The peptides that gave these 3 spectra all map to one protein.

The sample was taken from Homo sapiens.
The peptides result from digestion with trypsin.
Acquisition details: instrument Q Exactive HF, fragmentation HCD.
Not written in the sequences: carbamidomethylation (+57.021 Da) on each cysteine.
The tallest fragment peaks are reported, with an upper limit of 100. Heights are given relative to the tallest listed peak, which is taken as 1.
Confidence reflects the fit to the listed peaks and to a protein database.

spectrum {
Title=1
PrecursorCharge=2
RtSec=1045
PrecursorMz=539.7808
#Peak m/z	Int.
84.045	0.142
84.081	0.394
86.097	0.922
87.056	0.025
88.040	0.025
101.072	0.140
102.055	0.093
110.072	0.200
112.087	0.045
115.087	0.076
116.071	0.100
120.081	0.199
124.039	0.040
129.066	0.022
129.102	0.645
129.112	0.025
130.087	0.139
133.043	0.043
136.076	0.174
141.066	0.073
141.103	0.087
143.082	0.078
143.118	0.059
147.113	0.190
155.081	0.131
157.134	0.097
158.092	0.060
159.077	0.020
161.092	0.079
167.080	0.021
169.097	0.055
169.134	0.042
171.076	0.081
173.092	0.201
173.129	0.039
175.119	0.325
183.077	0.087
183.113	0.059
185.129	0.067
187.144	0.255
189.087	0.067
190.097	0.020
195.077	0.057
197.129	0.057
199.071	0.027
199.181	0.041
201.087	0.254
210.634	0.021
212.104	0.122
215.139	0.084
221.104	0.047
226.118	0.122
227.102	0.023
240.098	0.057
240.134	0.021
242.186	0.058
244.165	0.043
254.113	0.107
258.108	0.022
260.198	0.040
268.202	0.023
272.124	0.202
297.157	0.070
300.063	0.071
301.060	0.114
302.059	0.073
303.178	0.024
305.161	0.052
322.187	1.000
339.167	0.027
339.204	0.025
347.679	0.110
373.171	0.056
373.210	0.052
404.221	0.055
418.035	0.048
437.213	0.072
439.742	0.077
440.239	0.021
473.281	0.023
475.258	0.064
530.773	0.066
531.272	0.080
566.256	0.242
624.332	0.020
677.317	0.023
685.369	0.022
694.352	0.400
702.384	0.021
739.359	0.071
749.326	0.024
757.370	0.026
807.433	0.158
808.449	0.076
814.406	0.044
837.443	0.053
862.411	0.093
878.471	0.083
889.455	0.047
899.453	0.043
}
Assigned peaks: y1 at 175.119 | y2 at 322.187 | y3 at 437.213 | y4 at 566.256 | y5 at 694.352 | y5^2+ at 347.679 | y6 at 807.433 | y6^2+ at 404.221 | y7 at 878.471 | y7^2+ at 439.742 | y8^2+ at 475.258 | b2 at 201.087 | b3 at 272.124 | b7 at 757.370 | y1-NH3 at 158.092 | y2-NH3 at 305.161 | y5-NH3^2+ at 339.167 | b2-H2O at 183.077 | b3-H2O at 254.113 | b6-H2O at 624.332 | b7-H2O at 739.359 | a1 at 102.055 | a2 at 173.092 | precursor-H2O^2+ at 530.773 | precursor-NH3^2+ at 531.272 | int. AA-CO at 115.087 | int. AA at 143.082 | int. AL-CO at 157.134 | int. AL at 185.129 | int. LK at 242.186 | int. KED at 373.171 | imm E-H2O at 84.045 | imm K-NH3 at 84.081 | imm L/I at 86.097 | imm D at 88.040 | imm R-NH3 at 112.087 | imm F at 120.081 | imm R at 129.112
Suggested sequence: EAALKEDFR 99%

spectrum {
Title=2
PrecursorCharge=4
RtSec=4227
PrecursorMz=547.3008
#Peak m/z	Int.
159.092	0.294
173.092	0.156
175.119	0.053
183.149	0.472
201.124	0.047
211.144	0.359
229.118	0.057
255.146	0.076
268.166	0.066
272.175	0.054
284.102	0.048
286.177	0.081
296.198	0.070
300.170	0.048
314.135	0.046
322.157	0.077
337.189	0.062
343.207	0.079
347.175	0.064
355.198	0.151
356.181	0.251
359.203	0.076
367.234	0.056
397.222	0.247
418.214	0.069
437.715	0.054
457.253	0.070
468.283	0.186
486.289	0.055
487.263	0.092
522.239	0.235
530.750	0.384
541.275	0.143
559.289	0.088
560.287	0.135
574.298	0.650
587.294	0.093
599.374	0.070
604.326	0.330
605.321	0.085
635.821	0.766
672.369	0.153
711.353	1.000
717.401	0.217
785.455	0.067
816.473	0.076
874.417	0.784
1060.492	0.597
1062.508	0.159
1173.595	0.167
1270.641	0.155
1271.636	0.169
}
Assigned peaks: y1 at 175.119 | y2 at 272.175 | y3 at 359.203 | y4 at 487.263 | y5 at 574.298 | y6 at 711.353 | y6^2+ at 356.181 | y7 at 874.417 | y7^2+ at 437.715 | y8 at 1060.492 | y8^2+ at 530.750 | y9 at 1173.595 | y9^2+ at 587.294 | y10 at 1270.641 | y10^2+ at 635.821 | b2 at 173.092 | b3 at 286.177 | b5 at 486.289 | b6 at 599.374 | y2-NH3 at 255.146 | y6-H2O^2+ at 347.175 | y8-NH3^2+ at 522.239 | b3-H2O at 268.166 | b5-H2O at 468.283 | b8-H2O at 785.455 | int. IP-CO at 183.149 | int. LS at 201.124 | int. IP at 211.144 | int. LW at 300.170 | int. PLW at 397.222 | int. PLWY at 560.287 | imm W at 159.092 | y10 M+1 at 1271.636
Suggested sequence: TALLSLFGIPLWYHSQSPR 99%

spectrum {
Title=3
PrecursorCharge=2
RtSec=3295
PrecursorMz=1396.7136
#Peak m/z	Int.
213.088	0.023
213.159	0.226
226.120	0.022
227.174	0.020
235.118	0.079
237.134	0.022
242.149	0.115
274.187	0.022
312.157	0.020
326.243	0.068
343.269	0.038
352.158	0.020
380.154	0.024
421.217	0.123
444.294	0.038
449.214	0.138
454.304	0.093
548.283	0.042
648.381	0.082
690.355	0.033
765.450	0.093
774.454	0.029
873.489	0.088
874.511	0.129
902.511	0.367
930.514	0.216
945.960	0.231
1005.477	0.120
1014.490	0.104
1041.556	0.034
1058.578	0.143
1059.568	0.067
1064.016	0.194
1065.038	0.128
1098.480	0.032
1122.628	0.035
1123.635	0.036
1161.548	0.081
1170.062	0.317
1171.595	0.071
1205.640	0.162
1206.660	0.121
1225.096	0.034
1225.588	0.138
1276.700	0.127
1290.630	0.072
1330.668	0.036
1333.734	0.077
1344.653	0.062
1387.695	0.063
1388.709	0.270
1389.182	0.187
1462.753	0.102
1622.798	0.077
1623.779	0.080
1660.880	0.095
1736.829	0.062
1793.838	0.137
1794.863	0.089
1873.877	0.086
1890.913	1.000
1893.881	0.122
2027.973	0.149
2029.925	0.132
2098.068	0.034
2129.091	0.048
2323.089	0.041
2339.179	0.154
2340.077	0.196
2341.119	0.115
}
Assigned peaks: y2 at 274.187 | y4 at 444.294 | y6 at 648.381 | y8 at 873.489 | y9 at 930.514 | y10 at 1058.578 | y11 at 1205.640 | y12 at 1276.700 | y13 at 1462.753 | y14 at 1622.798 | y15 at 1736.829 | y16 at 1793.838 | y17 at 1890.913 | y17^2+ at 945.960 | y18 at 2027.973 | y18^2+ at 1014.490 | y19^2+ at 1064.016 | y21^2+ at 1170.062 | y23^2+ at 1290.630 | b2 at 213.159 | b3 at 326.243 | b4 at 454.304 | b7 at 765.450 | b8 at 902.511 | b12 at 1330.668 | y10-NH3 at 1041.556 | y17-NH3 at 1873.877 | y21-NH3^2+ at 1161.548 | y22-H2O^2+ at 1225.096 | y22-NH3^2+ at 1225.588 | a8 at 874.511 | precursor-H2O^2+ at 1387.695 | int. PD at 213.088 | int. QP at 226.120 | int. IL at 227.174 | int. HP at 235.118 | int. VH at 237.134 | int. LQ at 242.149 | int. PDV at 312.157 | int. PDVH at 449.214
Suggested sequence: VILQPDVHPGNCWAFQGPQGFAVVR 99%

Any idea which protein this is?
SUN domain-containing protein 2 (SUN2, Q9UH99).

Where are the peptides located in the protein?
EAALKEDFR (340-348), TALLSLFGIPLWYHSQSPR (571-589), VILQPDVHPGNCWAFQGPQGFAVVR (590-614).

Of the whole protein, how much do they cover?
53 of 717 amino acid residues (7%).